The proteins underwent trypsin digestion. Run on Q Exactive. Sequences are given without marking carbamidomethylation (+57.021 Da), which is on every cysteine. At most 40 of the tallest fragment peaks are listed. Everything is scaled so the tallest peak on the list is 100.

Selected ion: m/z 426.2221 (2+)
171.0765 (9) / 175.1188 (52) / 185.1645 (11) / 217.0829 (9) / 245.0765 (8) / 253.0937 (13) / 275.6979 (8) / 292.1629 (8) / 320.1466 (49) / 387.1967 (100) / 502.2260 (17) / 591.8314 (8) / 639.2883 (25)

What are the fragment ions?
175.1188 (y1) | 387.1967 (y3) | 502.2260 (y4) | 639.2883 (y5) | 320.1466 (y5^2) | 185.1645 (a2) | 253.0937 (int. HD)

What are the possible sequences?
VLHDPDR
Est. probability: 98%

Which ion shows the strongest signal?
The annotation at m/z 387.1967 is y3, which stands for the last 3 residues (PDR), charge 1+.

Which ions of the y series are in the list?
y1, y3, y4 and y5.

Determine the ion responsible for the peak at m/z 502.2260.
Assignment for m/z 502.2260: y4, i.e. the last 4 residues (DPDR), charge 1+.